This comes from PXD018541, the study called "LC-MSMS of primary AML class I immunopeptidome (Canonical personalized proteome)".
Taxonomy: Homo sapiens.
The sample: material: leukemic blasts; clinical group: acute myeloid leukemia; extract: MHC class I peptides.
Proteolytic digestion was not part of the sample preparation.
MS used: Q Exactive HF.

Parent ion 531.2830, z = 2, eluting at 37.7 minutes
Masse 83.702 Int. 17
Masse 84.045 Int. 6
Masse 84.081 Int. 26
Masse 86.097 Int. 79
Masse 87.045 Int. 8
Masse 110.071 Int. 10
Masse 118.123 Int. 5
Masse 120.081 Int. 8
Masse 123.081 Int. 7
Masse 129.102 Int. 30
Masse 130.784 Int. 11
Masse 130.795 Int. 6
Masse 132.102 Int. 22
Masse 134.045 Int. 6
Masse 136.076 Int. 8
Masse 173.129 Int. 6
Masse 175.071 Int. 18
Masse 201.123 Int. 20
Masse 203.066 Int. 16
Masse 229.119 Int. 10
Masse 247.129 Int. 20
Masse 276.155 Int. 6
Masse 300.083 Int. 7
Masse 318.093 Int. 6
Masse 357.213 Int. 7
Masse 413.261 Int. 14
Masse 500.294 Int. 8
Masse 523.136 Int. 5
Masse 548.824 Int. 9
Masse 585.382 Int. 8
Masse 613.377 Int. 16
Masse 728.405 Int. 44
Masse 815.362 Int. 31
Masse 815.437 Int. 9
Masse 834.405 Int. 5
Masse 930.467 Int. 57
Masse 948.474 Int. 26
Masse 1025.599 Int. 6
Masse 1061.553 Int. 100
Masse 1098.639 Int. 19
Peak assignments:
- 84.045: imm Q-NH3
- 84.081: imm K-NH3
- 86.097: imm L/I
- 132.102: y1+
- 229.119: y2-H2O+
- 247.129: y2+
- 300.083: int. DSD-H2O
- 318.093: int. DSD
- 413.261: b3+
- 500.294: b4+
- 585.382: a5+
- 613.377: b5+
- 728.405: b6+
- 815.437: b7+
- 930.467: b8+
- 1061.553: prec+
Possible identities:
1. RQKSLDSDL: confident
Modified residues: none
Molecular formula: C43H76N14O17
Calculated mass: 1060.5513 Da
Mass error: +0.2 ppm
Explained intensity: 60%
Species: Homo sapiens
Order not shown by the fragments: R1-K3